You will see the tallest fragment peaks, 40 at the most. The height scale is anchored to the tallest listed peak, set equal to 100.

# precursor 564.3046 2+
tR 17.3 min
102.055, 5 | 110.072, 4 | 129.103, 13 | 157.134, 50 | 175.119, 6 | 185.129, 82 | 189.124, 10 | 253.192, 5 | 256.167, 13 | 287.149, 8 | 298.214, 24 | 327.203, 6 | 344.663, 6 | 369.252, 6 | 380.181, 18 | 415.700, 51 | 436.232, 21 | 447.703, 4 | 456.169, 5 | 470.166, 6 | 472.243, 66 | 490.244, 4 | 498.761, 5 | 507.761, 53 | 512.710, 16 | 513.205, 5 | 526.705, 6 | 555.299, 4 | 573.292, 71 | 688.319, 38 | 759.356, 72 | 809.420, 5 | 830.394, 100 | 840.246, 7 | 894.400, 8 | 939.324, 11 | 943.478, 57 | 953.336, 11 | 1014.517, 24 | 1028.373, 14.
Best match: IALAADHGGFR, probability 0.99
Mods: none
Elemental formula: C50H78N16O14
Calculated monoisotopic mass: 1126.5883 Da
Precursor mass error: +5.6 ppm
Observed mass: 1126.595 Da
Order not shown by the fragments: G8-F10
Matched peaks: 175.119: y1; 436.232: y4; 573.292: y5; 287.149: y5^2; 688.319: y6; 344.663: y6^2; 759.356: y7; 380.181: y7^2; 830.394: y8; 415.700: y8^2; 943.478: y9; 472.243: y9^2; 1014.517: y10; 507.761: y10^2; 185.129: b2; 298.214: b3; 369.252: b4; 498.761: y10-H2O^2; 157.134: a2; 555.299: precursor-H2O^2; 256.167: int(ALA); 327.203: int(ALAA); 110.072: imm(H)

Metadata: Sample source (organism): Desulfofundulus sp. TPOSR. Recorded for this sample: strain: TPOSR (DSM 110707); genome: GCF_011393055.1; material: cells; treatment: lactate (20 mM) as electron donor; time: mid-exponential phase. The proteins underwent trypsin digestion. Acquisition: HCD on Orbitrap Exploris 480.